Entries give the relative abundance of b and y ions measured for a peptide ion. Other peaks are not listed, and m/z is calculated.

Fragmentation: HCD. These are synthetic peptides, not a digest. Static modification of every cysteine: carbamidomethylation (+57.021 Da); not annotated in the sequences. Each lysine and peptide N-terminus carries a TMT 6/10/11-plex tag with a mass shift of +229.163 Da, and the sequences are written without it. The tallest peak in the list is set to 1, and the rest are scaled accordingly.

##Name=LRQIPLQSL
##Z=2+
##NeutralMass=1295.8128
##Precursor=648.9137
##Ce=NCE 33
m/e	norm. int.	Annotation
132.102	0.06	y(1)
219.134	0.17	y(2)
343.254	0.03	b(1)
347.193	0.08	y(3)
370.753	0.10	b(4)++
419.279	0.12	b(5)++
475.821	0.22	b(6)++
499.355	0.03	b(2)
539.850	1.00	b(7)++
557.329	0.19	y(5)
583.366	0.45	b(8)++
627.414	0.05	b(3)
670.413	0.01	y(6)
740.498	0.20	b(4)
950.635	0.11	b(6)
1078.693	0.07	b(7)

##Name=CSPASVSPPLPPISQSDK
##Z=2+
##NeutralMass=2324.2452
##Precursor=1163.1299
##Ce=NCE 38
m/e	norm. int.	Annotation
376.276	0.69	y(1)
390.201	0.42	b(1)
477.233	0.43	b(2)
491.303	0.11	y(2)
578.335	0.18	y(3)
645.323	0.26	b(4)
704.406	0.24	y(11)++
706.393	0.11	y(4)
732.355	0.60	b(5)
793.425	0.31	y(5)
831.423	0.53	b(6)
906.509	0.05	y(6)
918.455	0.79	b(7)
1003.562	0.20	y(7)
1015.508	0.04	b(8)
1100.615	1.00	y(8)
1213.699	0.04	y(9)
1225.645	0.15	b(10)
1310.752	0.09	y(10)
1407.804	0.24	y(11)
1494.837	0.07	y(12)

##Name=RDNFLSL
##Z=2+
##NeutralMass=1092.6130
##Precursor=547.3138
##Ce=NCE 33
m/e	norm. int.	Annotation
132.102	0.14	y(1)
219.134	0.55	y(2)
332.218	0.03	y(3)
381.708	0.40	b(4)++
386.271	0.03	b(1)
438.250	1.00	b(5)++
481.766	0.93	b(6)++
501.298	0.19	b(2)
593.329	0.02	y(5)
615.341	0.03	b(3)
762.410	0.11	b(4)
875.494	0.15	b(5)
962.526	0.03	b(6)

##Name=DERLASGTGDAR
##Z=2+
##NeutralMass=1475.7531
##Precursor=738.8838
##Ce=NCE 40
m/e	norm. int.	Annotation
175.119	0.16	y(1)
246.156	1.00	y(2)
345.197	0.07	b(1)
474.240	0.03	b(2)
502.268	0.04	y(10)++
566.789	0.27	y(11)++
576.274	0.02	y(6)
616.309	0.09	b(10)++
630.341	0.04	b(3)
651.828	0.01	b(11)++
663.306	0.02	y(7)
734.343	0.03	y(8)
847.427	0.03	y(9)
1231.612	0.10	b(10)

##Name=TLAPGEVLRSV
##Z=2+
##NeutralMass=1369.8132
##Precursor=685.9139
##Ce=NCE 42
m/e	norm. int.	Annotation
118.086	0.03	y(1)
205.118	0.14	y(2)
287.190	0.22	y(5)++
331.218	1.00	b(1)
361.219	0.12	y(3)
428.748	0.02	y(8)++
444.302	0.75	b(2)
474.303	0.14	y(4)
515.339	0.92	b(3)
573.372	0.18	y(5)
583.858	0.08	b(9)++
612.392	0.01	b(4)
627.374	0.03	b(10)++
669.413	0.13	b(5)
702.414	0.02	y(6)
759.436	0.05	y(7)
798.456	0.46	b(6)
856.489	0.30	y(8)
897.524	0.14	b(7)
927.526	0.16	y(9)
1010.608	0.04	b(8)
1040.610	0.12	y(10)

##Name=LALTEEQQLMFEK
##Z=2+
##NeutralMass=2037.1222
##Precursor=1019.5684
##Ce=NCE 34
m/e	norm. int.	Annotation
343.254	0.84	b(1)
376.276	1.00	y(1)
414.291	0.83	b(2)
505.318	0.40	y(2)
527.375	0.69	b(3)
628.423	0.31	b(4)
652.387	0.63	y(3)
757.466	0.34	b(5)
783.427	0.54	y(4)
886.508	0.35	b(6)
896.511	0.42	y(5)
1014.567	0.33	b(7)
1024.570	0.19	y(6)
1142.625	0.35	b(8)
1152.628	0.19	y(7)
1255.710	0.36	b(9)
1281.671	0.21	y(8)
1386.750	0.19	b(10)
1410.714	0.22	y(9)
1511.761	0.26	y(10)
1533.818	0.07	b(11)
1624.845	0.14	y(11)
1662.861	0.08	b(12)
1695.882	0.15	y(12)

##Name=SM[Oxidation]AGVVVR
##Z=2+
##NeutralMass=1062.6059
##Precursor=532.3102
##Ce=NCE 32
m/e	norm. int.	Annotation
175.119	1.00	y(1)
274.187	0.05	y(2)
317.202	0.13	b(1)
373.256	0.03	y(3)
464.238	0.04	b(2)
472.324	0.04	y(4)
529.346	0.12	y(5)
535.275	0.06	b(3)
592.296	0.15	b(4)
600.383	0.25	y(6)
691.365	0.60	b(5)
747.418	0.07	y(7)
790.433	0.64	b(6)
889.501	0.33	b(7)

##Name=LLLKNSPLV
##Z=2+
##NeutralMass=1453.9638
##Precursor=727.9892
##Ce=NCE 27
m/e	norm. int.	Annotation
328.223	0.16	y(3)
343.254	0.21	b(1)
415.255	0.02	y(4)
456.338	0.16	b(2)
463.844	0.14	b(4)++
520.865	0.16	b(5)++
556.866	0.02	y(8)++
564.381	0.76	b(6)++
569.422	0.11	b(3)
612.908	0.03	b(7)++
669.450	1.00	b(8)++
886.556	0.11	y(6)
926.680	0.02	b(4)
999.640	0.10	y(7)
1040.723	0.04	b(5)
1112.724	0.15	y(8)

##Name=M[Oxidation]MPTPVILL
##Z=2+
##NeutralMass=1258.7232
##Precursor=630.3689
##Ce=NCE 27
m/e	norm. int.	Annotation
132.102	0.02	y(1)
245.186	0.44	y(2)
358.270	0.05	y(3)
554.391	0.04	y(5)
706.347	0.37	b(4)
902.468	1.00	b(6)
1015.552	0.60	b(7)
1128.636	0.02	b(8)

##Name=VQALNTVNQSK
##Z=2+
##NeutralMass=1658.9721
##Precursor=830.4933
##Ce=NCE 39
m/e	norm. int.	Annotation
329.239	0.84	b(1)
376.276	0.46	y(1)
457.297	1.00	b(2)
463.308	0.51	y(2)
528.334	0.81	b(3)
591.366	0.29	y(3)
641.418	0.51	b(4)
705.409	0.69	y(4)
755.461	0.42	b(5)
804.478	0.26	y(5)
856.509	0.34	b(6)
905.525	0.26	y(6)
955.577	0.25	b(7)
1019.568	0.31	y(7)
1069.620	0.15	b(8)
1132.652	0.17	y(8)
1197.679	0.09	b(9)
1203.689	0.14	y(9)
1331.748	0.25	y(10)

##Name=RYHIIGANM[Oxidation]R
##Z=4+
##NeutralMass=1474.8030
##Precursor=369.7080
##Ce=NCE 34
m/e	norm. int.	Annotation
175.119	0.13	y(1)
229.469	0.03	b(3)+++
275.171	0.02	b(2)++
322.154	0.05	y(2)
343.700	1.00	b(3)++
400.242	0.37	b(4)++
436.197	0.09	y(3)
456.784	0.09	b(5)++
485.295	0.32	b(6)++
507.234	0.01	y(4)
520.814	0.06	b(7)++
549.335	0.03	b(2)
564.256	0.08	y(5)
686.394	0.11	b(3)
799.478	0.01	b(4)